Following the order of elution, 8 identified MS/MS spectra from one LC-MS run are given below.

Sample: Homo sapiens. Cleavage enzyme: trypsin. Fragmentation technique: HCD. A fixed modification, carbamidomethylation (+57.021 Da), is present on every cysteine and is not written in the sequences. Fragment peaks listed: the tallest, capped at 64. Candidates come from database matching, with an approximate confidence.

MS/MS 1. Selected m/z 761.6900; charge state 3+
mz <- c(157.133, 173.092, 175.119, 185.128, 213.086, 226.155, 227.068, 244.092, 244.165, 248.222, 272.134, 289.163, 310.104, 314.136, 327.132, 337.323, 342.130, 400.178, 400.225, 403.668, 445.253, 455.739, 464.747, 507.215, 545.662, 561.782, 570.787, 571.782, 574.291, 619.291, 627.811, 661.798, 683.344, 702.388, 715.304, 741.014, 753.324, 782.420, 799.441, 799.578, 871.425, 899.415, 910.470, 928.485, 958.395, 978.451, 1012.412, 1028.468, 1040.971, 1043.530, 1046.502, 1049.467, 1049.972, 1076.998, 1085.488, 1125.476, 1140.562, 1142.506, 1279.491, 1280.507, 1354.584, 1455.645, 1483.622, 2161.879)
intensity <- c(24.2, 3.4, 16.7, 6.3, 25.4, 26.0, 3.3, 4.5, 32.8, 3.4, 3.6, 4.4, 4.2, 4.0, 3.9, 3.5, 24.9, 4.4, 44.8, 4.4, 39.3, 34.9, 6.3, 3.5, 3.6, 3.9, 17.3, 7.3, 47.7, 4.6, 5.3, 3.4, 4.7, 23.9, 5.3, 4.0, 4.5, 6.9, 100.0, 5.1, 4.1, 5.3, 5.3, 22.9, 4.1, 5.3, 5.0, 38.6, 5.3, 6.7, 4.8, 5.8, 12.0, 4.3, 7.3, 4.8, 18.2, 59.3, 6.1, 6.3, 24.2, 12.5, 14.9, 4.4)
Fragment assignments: 175.119 is y(1), 289.163 is y(2), 445.253 is y(4), 574.291 is y(5), 702.388 is y(6), 799.441 is y(7), 400.225 is y(7)++, 928.485 is y(8), 464.747 is y(8)++, 1043.530 is y(9), 1140.562 is y(10), 570.787 is y(10)++, 627.811 is y(11)++, 1049.467 is y(18)++, 185.128 is b(2), 899.415 is b(8), 1028.468 is b(9), 1142.506 is b(10), 1354.584 is b(12), 1483.622 is b(13), 272.134 is y(2)-NH3, 782.420 is y(7)-NH3, 910.470 is y(8)-H2O, 455.739 is y(8)-H2O++, 561.782 is y(10)-H2O++, 619.291 is y(11)-NH3++, 1040.971 is y(18)-NH3++, 1125.476 is b(10)-NH3, 157.133 is a(2), 871.425 is a(8), 213.086 is internal PD, 226.155 is internal PK, 244.092 is internal NE, 327.132 is internal NPD, 342.130 is internal PDE, 1049.972 is y(18)++ isotope
Call: LANEERDAENPDEPKEGVNR as its M+1 isotope
Assignment confidence: 0.90
Source protein: Rab3 GTPase-activating protein non-catalytic subunit (RAB3GAP2, Q9H2M9) | Protein positions: 958-977 | Measured neutral mass: 2282.048 Da (M+1 peak) | Order taken from the database: L1-A2, N3-A8, G17-V18

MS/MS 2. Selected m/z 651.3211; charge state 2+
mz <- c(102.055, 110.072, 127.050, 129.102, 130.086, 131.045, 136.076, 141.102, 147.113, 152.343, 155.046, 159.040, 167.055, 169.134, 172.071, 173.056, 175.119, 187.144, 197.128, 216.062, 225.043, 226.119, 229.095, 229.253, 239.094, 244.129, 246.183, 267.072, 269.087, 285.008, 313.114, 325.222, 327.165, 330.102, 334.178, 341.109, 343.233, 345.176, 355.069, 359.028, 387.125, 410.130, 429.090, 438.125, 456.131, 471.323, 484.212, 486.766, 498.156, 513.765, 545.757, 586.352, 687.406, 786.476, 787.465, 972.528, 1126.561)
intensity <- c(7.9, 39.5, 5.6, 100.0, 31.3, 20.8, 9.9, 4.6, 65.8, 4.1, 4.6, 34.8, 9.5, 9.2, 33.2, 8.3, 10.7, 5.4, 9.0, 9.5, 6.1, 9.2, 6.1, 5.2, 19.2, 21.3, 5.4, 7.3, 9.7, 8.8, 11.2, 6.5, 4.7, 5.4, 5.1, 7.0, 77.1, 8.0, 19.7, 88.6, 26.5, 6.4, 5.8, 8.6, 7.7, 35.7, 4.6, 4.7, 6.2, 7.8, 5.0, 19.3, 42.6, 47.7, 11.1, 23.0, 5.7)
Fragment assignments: 147.113 is y(1), 246.183 is y(2), 343.233 is y(3), 471.323 is y(4), 586.352 is y(5), 687.406 is y(6), 786.476 is y(7), 972.528 is y(9), 486.766 is y(9)++, 159.040 is b(1), 216.062 is b(2), 330.102 is b(3), 387.125 is b(4), 129.102 is y(1)-H2O, 130.086 is y(1)-NH3, 325.222 is y(3)-H2O, 1126.561 is y(11)-NH3, 498.156 is b(5)-H2O, 131.045 is a(1), 169.134 is internal PV-CO, 172.071 is internal GN, 197.128 is internal PV, 229.095 is internal GNG, 244.129 is internal DK, 327.165 is internal TDK-H2O, 345.176 is internal TDK, 102.055 is E immonium
Call: (carb)-DGNGEVTDKPVK
Assignment confidence: 0.99
Source protein: Desmoglein-2 (DSG2, Q14126) | Protein positions: 243-254 | Measured neutral mass: 1300.628 Da | Order taken from the database: none

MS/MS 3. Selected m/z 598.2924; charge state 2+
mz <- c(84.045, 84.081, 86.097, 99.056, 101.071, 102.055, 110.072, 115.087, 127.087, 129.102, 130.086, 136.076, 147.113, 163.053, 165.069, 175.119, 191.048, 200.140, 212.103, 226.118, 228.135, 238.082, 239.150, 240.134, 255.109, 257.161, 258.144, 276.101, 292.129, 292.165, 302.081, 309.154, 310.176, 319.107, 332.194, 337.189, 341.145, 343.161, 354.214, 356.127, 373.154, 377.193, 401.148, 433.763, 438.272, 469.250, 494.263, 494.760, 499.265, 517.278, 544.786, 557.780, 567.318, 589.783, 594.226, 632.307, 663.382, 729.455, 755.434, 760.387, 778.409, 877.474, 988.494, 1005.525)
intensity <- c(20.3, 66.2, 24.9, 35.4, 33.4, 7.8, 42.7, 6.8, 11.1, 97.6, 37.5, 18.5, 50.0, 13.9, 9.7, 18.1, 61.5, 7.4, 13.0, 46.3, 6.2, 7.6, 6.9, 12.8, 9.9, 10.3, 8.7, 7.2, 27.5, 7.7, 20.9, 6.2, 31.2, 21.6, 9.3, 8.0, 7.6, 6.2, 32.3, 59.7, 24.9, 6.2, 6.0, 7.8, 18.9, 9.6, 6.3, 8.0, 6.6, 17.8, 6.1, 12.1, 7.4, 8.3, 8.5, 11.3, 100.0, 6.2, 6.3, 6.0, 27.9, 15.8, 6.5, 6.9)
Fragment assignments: 147.113 is y(1), 310.176 is y(2), 438.272 is y(3), 663.382 is y(5), 332.194 is y(5)++, 778.409 is y(6), 877.474 is y(7), 191.048 is b(1), 319.107 is b(2), 129.102 is y(1)-H2O, 130.086 is y(1)-NH3, 292.165 is y(2)-H2O, 494.263 is y(8)-H2O++, 494.760 is y(8)-NH3++, 255.109 is b(2)-CH4SO, 302.081 is b(2)-NH3, 401.148 is b(3)-NH3, 163.053 is a(1), 589.783 is parent-NH3++, 341.145 is internal DPQ, 343.161 is internal QVD, 354.214 is internal PQK, 517.278 is internal PQKY, 84.045 is Q-NH3 immonium, 84.081 is K-NH3 immonium, 101.071 is Q immonium, 136.076 is Y immonium
Call: (carb)-M(ox)QVDPQKYK
Assignment confidence: 0.99
Source protein: Solute carrier family 25 member 3 (SLC25A3, Q00325) | Protein positions: 93-101 | Measured neutral mass: 1194.570 Da | Order taken from the database: P5-Q6

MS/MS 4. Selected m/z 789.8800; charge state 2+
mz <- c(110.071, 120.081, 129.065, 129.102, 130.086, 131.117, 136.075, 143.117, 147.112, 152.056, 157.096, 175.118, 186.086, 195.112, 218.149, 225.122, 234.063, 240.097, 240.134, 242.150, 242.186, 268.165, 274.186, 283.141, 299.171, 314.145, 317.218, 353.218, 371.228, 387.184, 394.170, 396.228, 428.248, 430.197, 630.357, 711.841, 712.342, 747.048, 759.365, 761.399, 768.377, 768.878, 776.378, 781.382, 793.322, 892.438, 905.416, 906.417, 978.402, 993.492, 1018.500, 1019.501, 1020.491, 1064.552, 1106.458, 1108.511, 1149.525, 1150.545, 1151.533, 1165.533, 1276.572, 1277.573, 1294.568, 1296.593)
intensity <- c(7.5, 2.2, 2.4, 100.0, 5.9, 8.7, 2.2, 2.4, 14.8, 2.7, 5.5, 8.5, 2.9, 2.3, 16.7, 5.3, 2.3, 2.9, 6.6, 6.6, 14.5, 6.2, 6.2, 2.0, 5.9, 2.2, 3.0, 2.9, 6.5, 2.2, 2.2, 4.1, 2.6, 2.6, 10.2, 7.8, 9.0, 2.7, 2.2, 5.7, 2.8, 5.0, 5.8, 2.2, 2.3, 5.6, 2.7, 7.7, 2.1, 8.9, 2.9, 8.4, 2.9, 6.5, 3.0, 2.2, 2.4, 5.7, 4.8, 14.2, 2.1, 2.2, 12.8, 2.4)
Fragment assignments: 147.112 is y(1), 218.149 is y(2), 317.218 is y(3), 630.357 is y(6), 761.399 is y(7), 892.438 is y(8), 993.492 is y(9), 1108.511 is y(10), 1165.533 is y(11), 1294.568 is y(12), 711.841 is y(13)++, 157.096 is b(1), 130.086 is y(1)-NH3, 428.248 is y(4)-NH3, 1276.572 is y(12)-H2O, 268.165 is b(2)-NH3, 396.228 is b(3)-H2O, 129.102 is a(1), 186.086 is internal GQ, 299.171 is internal QVA, 314.145 is internal GQQ, 712.342 is y(13)++ isotope, 1277.573 is y(12)-H2O isotope
Call: (carb)-LKEGDTMMGQQVAK
Assignment confidence: 0.90
Source protein: Prostaglandin reductase 1 (PTGR1, Q14914) | Protein positions: 57-70 | Measured neutral mass: 1577.745 Da | Order taken from the database: G9-Q11

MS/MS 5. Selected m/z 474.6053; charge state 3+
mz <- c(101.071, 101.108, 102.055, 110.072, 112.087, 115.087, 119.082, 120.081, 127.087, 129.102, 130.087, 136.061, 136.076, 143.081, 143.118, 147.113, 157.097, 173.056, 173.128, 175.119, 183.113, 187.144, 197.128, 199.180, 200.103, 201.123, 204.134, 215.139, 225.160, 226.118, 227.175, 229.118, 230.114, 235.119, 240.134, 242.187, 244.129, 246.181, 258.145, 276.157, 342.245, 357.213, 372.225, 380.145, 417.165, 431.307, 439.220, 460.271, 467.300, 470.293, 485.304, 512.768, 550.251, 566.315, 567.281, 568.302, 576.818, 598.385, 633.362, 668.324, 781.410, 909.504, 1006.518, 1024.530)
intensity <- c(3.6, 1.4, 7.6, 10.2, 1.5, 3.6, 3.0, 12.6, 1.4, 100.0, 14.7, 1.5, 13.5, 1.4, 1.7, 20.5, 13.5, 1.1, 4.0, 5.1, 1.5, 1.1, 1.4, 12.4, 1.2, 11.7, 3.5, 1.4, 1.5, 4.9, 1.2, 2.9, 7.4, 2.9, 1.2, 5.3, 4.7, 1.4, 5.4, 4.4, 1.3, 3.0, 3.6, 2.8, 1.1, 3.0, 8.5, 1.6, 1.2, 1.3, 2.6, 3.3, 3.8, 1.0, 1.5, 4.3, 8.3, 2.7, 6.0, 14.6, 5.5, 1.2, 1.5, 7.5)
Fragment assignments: 147.113 is y(1), 276.157 is y(2), 439.220 is y(3), 567.281 is y(4), 668.324 is y(5), 781.410 is y(6), 909.504 is y(7), 1024.530 is y(8), 512.768 is y(8)++, 576.818 is y(9)++, 633.362 is y(10)++, 157.097 is b(1), 130.087 is y(1)-NH3, 258.145 is y(2)-H2O, 550.251 is y(4)-NH3, 1006.518 is y(8)-H2O, 568.302 is y(9)-NH3++, 129.102 is a(1), 242.187 is a(2), 187.144 is internal IT-CO, 197.128 is internal IT-H2O, 215.139 is internal IT, 230.114 is internal TQ, 244.129 is internal KD, 357.213 is internal LKD, 372.225 is internal KDK, 101.071 is Q immonium, 101.108 is K immonium, 102.055 is E immonium, 136.076 is Y immonium
Call: (carb)-LLKDKITQYEK
Assignment confidence: 0.99
Source protein: Eukaryotic translation initiation factor 3 subunit J (EIF3J, O75822) | Protein positions: 162-172 | Measured neutral mass: 1420.794 Da | Order taken from the database: none

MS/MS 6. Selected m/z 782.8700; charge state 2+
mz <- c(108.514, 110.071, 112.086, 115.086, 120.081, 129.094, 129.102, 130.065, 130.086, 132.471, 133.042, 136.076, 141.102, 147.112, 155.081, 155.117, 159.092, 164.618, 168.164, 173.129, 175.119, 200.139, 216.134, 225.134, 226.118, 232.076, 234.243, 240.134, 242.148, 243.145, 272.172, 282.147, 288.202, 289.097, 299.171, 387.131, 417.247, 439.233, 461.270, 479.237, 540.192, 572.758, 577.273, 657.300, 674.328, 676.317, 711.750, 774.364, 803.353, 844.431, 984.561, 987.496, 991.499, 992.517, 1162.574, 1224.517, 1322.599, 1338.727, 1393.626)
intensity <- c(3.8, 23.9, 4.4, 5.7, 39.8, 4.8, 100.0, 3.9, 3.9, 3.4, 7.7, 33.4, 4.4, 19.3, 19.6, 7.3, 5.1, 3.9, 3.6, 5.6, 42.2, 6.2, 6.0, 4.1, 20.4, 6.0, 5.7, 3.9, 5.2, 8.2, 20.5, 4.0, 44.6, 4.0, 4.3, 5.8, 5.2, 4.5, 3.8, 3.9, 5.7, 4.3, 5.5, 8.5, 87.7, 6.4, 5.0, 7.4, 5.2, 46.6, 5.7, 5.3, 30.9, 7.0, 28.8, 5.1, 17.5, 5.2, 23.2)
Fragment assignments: 175.119 is y(1), 288.202 is y(2), 417.247 is y(3), 577.273 is y(4), 674.328 is y(5), 844.431 is y(7), 991.499 is y(8), 1162.574 is y(10), 1322.599 is y(11), 1393.626 is y(12), 243.145 is b(2), 657.300 is y(5)-NH3, 225.134 is b(2)-H2O, 226.118 is b(2)-NH3, 774.364 is parent-NH3++, 232.076 is internal AC, 289.097 is internal ACG, 387.131 is internal PCE, 112.086 is R-NH3 immonium, 120.081 is F immonium, 133.042 is C(cam) immonium
Call: (carb)-KACGNFGIPCELR
Assignment confidence: 0.99
Source protein: Bifunctional phosphoribosylaminoimidazole carboxylase/phosphoribosylaminoimidazole succinocarboxamide synthetase (PAICS, P22234) | Protein positions: 286-298 | Measured neutral mass: 1563.725 Da | Order taken from the database: G4-N5, G7-I8

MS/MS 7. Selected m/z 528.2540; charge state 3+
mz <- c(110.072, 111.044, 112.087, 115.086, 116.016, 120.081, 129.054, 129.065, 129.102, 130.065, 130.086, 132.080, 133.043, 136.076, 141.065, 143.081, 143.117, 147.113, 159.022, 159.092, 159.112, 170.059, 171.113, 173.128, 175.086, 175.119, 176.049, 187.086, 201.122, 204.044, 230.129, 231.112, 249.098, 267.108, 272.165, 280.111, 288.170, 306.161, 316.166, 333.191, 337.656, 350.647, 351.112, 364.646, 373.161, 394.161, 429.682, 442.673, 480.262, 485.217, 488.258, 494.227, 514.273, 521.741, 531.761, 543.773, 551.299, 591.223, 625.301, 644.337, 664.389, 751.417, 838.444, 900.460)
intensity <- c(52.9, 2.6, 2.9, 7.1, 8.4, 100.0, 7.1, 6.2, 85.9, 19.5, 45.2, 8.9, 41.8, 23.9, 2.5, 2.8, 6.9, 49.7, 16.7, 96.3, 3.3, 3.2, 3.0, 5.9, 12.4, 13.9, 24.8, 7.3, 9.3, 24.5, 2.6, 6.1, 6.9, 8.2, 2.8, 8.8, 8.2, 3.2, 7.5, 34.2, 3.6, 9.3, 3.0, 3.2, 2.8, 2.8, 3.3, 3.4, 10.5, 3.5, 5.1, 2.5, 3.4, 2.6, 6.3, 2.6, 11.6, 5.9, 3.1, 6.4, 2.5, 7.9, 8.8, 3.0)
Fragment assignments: 147.113 is y(1), 333.191 is y(2), 480.262 is y(3), 551.299 is y(4), 664.389 is y(5), 751.417 is y(6), 838.444 is y(7), 488.258 is y(8)++, 204.044 is b(1), 351.112 is b(2), 373.161 is b(5)++, 129.102 is y(1)-H2O, 130.086 is y(1)-NH3, 316.166 is y(2)-NH3, 543.773 is y(9)-H2O++, 591.223 is b(4)-NH3, 364.646 is b(5)-NH3++, 176.049 is a(1), 173.128 is internal SL-CO, 201.122 is internal SL, 249.098 is internal EH-H2O, 267.108 is internal EH, 110.072 is H immonium, 120.081 is F immonium, 133.043 is C(cam) immonium, 159.092 is W immonium
Call: (carb)-CFKEHSSLAFWK
Assignment confidence: 0.99
Source protein: Beta-2-glycoprotein 1 (APOH, P02749) | Protein positions: 325-336 | Measured neutral mass: 1581.740 Da | Order taken from the database: K3-E4

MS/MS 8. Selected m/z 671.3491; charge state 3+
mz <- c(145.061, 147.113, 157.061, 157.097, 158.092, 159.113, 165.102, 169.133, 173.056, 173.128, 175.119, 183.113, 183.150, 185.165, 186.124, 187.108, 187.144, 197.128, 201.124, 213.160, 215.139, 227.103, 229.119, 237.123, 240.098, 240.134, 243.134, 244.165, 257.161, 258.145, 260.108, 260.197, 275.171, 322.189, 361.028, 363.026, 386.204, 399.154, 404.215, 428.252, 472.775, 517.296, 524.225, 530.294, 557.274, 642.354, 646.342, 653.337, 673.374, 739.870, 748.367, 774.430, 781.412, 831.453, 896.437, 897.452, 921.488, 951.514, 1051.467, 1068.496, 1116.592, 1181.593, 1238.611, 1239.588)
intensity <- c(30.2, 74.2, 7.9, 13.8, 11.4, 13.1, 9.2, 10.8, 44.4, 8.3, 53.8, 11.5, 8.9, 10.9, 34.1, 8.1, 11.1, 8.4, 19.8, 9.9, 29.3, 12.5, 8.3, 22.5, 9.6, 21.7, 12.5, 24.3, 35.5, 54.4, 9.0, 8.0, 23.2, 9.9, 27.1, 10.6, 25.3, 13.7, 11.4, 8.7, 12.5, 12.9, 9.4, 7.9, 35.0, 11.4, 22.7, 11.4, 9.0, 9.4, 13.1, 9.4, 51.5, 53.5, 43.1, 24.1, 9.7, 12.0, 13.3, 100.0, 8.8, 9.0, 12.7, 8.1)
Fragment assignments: 147.113 is y(1), 275.171 is y(2), 404.215 is y(3), 517.296 is y(4), 646.342 is y(5), 774.430 is y(6), 831.453 is y(7), 472.775 is y(8)++, 530.294 is y(9)++, 1116.592 is y(10), 173.056 is b(1), 557.274 is b(4), 896.437 is b(7), 1068.496 is b(9), 1181.593 is b(10), 1238.611 is b(11), 748.367 is b(13)++, 257.161 is y(2)-H2O, 258.145 is y(2)-NH3, 386.204 is y(3)-H2O, 653.337 is b(5)-NH3, 1051.467 is b(9)-NH3, 739.870 is b(13)-NH3++, 145.061 is a(1), 186.124 is internal GK, 201.124 is internal DL-CO, 215.139 is internal EI-CO, 227.103 is internal PE, 229.119 is internal DL, 243.134 is internal EI, 399.154 is internal PEGD, 428.252 is internal LGKE
Call: (carb)-EDLRLPEGDLGKEIEQK
Assignment confidence: 0.99
Measured neutral mass: 2011.025 Da | Order taken from the database: D2-R4, L5-E7